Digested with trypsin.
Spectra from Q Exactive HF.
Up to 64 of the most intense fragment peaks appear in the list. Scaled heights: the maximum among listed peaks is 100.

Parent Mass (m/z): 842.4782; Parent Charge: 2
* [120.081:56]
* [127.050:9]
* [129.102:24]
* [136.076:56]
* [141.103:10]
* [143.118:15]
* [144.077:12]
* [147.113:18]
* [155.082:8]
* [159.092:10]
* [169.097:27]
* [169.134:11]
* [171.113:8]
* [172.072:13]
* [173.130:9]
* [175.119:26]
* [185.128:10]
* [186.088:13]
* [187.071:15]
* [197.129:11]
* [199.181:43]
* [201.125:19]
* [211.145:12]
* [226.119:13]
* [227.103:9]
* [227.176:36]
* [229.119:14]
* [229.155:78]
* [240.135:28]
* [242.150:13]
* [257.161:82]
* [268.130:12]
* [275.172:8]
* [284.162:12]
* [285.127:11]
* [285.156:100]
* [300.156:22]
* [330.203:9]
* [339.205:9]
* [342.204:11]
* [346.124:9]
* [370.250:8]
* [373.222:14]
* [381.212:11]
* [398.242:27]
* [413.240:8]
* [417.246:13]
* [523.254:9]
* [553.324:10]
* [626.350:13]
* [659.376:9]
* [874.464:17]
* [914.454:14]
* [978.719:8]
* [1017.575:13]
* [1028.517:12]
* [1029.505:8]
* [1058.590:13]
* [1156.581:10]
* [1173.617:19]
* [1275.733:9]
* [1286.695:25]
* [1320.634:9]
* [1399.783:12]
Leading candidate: (cam)-NLLLDALSQLEAAQK
Conf.: fairly confident, 85%
Modified residues: carbamidomethylation on the N-terminus; Monoisotopic mass: 1682.9203 Da; Error: +12.8 ppm; Backbone bonds with an ion: 10 of 14; Order taken from the database: A6-L7, S8-Q9, L10-E11
Fragment matches:
  129.102 y1-H2O
  144.077 a1
  147.113 y1
  172.072 b1
  257.161 a2
  268.130 b2-NH3
  275.172 y2
  285.156 b2
  300.156 LDA internal
  342.204 LLD internal
  370.250 a3
  381.212 b3-NH3
  398.242 b3
  413.240 LLDA internal
  417.246 y4
  626.350 b5
  659.376 y6
  874.464 y8
  1058.590 y10
  1156.581 y11-NH3
  1173.617 y11
  1286.695 y12
  1399.783 y13